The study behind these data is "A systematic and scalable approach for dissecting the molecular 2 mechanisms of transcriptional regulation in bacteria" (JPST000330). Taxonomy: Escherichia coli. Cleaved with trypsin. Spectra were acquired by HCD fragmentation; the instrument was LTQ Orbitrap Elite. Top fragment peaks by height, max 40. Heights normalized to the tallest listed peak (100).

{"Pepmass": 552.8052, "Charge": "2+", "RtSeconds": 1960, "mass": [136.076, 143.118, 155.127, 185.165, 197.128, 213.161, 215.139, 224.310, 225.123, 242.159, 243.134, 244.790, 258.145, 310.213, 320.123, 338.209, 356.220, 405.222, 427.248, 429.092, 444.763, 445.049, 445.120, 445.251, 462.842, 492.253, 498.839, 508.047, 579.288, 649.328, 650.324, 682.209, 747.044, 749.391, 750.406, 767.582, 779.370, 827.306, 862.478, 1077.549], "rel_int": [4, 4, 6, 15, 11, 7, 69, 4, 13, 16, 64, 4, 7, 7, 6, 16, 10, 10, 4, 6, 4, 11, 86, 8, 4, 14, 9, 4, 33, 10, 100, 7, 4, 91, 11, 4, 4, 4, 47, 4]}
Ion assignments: 136.076 = Y immonium, 155.127 = y1, 185.165 = int IV-CO, 213.161 = int IV, 215.139 = a2, 225.123 = b2-H2O, 242.159 = y2, 243.134 = b2, 258.145 = int VAS, 338.209 = b3-H2O, 356.220 = b3, 405.222 = y3, 492.253 = y4, 579.288 = y5, 650.324 = y6, 749.391 = y7, 862.478 = y8
What it could be:
1. ELIVASSYSK[+8.0142] (confidence 0.99)
Calculated monoisotopic mass: 1103.5954 Da | Error: +0.4 ppm | Matched intensity: 70% | Protein match: Aspartate aminotransferase (aspC, P00509) | Position in protein: 237-246 | Taxon: Escherichia coli